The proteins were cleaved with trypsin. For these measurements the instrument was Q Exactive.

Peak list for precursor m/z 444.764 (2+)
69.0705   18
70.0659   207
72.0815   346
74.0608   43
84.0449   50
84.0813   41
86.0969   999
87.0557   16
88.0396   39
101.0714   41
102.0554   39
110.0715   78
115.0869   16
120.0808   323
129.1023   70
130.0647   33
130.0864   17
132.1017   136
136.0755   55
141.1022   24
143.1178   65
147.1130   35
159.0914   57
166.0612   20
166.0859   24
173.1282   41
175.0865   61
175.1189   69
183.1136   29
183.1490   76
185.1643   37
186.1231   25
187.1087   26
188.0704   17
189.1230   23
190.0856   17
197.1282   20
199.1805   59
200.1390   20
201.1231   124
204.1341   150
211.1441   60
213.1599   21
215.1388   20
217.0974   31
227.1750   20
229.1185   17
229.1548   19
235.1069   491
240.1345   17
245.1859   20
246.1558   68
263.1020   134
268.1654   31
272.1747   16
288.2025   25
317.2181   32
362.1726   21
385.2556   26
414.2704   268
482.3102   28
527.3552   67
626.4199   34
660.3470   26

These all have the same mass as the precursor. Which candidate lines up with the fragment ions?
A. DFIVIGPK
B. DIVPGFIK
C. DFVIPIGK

C; DFVIPIGK. b and y ions matched to peaks: 4 for A, 2 for B and 8 for C.

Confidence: 0.99
What each peak is: {"imm P": 70.07, "imm V": 72.08, "imm K-NH3": 84.08, "imm L/I": 86.10, "a1": 88.04, "imm F": 120.08, "y1-H2O": 129.10, "y1-NH3": 130.09, "y1": 147.11, "internal IP-CO": 183.15, "internal VI-CO": 185.16, "y2-H2O": 186.12, "y2-NH3": 187.11, "y2": 204.13, "internal IP": 211.14, "internal VI": 213.16, "a2": 235.11, "b2": 263.10, "internal PIG": 268.17, "y3": 317.22, "b3": 362.17, "y4": 414.27, "y5": 527.36, "y6": 626.42}